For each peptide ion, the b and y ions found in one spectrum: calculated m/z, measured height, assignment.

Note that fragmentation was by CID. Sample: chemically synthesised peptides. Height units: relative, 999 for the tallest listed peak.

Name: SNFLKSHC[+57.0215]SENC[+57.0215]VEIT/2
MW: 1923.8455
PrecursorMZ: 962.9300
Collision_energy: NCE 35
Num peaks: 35
349.151 53 b3+
362.192 3 y3+
461.261 6 y4+
462.235 37 b4+
531.245 2 b9++
590.330 16 b5+
595.767 3 b10++
621.291 7 y5+
652.788 10 b11++
668.269 3 y11++
677.362 18 b6+
732.803 31 b12++
735.334 12 y6+
782.338 144 b13++
788.858 25 y13++
814.421 48 b7+
846.859 541 b14++
862.393 30 y14++
864.377 7 y7+
903.401 999 b15++
919.414 12 y15++
951.409 9 y8+
974.451 39 b8+
1061.483 19 b9+
1111.439 17 y9+
1190.526 58 b10+
1248.498 21 y10+
1304.569 41 b11+
1335.530 40 y11+
1463.625 18 y12+
1464.599 25 b12+
1563.668 27 b13+
1576.709 4 y13+
1692.710 2 b14+
1723.778 1 y14+

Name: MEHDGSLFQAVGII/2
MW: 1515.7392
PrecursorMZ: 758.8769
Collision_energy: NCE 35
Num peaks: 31
245.186 21 y2+
261.090 13 b2+
302.207 43 y3+
398.149 10 b3+
401.276 38 y4+
459.195 4 b8++
472.313 28 y5+
513.176 17 b4+
523.224 13 b9++
558.743 49 b10++
570.198 28 b5+
600.372 63 y6+
608.277 158 b11++
636.788 196 b12++
657.230 54 b6+
693.330 999 b13++
693.357 999 y13++
747.440 29 y7+
770.314 34 b7+
860.524 12 y8+
917.382 88 b8+
947.556 4 y9+
1004.578 6 y10+
1045.441 124 b9+
1116.478 127 b10+
1119.604 11 y11+
1215.546 304 b11+
1256.663 10 y12+
1272.568 123 b12+
1385.652 10 b13+
1385.706 10 y13+

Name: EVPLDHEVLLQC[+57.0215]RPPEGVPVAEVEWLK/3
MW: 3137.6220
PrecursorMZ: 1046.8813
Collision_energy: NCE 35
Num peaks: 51
326.171 60 b3+
402.219 8 y6++
439.255 4 b4+
446.276 124 y3+
487.271 16 y8++
535.798 48 y9++
554.282 11 b5+
573.314 9 b10++
575.319 72 y4+
585.332 2 y10++
613.843 5 y11++
637.343 8 b11++
674.387 179 y5+
691.341 121 b6+
775.417 272 y14++
795.409 106 b13++
803.430 105 y6+
820.384 123 b7+
843.935 33 b14++
853.467 221 y15++
874.467 80 y7+
892.462 19 b15++
919.452 127 b8+
933.483 504 y16++
956.983 135 b16++
985.494 54 b17++
1032.536 109 b9+
1035.028 656 b18++
1070.588 526 y9+
1145.620 110 b10+
1160.130 817 y20++
1168.607 119 b21++
1169.656 84 y10+
1224.651 999 y21++
1226.678 199 y11+
1233.128 302 b22++
1273.679 256 b11+
1282.662 77 b23++
1293.181 618 y22++
1355.721 7 y12+
1433.709 64 b12+
1440.224 137 b25++
1452.773 35 y13+
1496.766 169 b26++
1549.826 261 y14+
1589.810 24 b13+
1705.927 9 y15+
1783.916 10 b15+
1865.958 4 y16+
1969.980 3 b17+
1994.016 3 y17+

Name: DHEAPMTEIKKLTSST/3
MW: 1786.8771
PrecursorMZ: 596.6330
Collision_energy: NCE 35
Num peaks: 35
207.098 35 y2+
227.090 40 b4++
253.093 253 b2+
294.130 16 y3+
341.137 28 b6++
382.136 249 b3+
391.661 48 b7++
395.177 30 y4+
439.271 170 y8++
453.173 132 b4+
456.182 64 b8++
508.261 65 y5+
512.724 65 b9++
554.316 152 y10++
576.771 220 b10++
619.837 41 y11++
636.356 135 y6+
640.819 52 b11++
668.363 347 y12++
681.266 92 b6+
697.361 88 b12++
703.882 512 y13++
747.885 100 b13++
764.451 236 y7+
768.403 999 y14++
782.314 106 b7+
791.401 297 b14++
834.917 342 b15++
836.932 41 y15++
877.535 104 y8+
911.356 139 b8+
1006.578 41 y9+
1024.440 45 b9+
1107.626 24 y10+
1152.535 6 b10+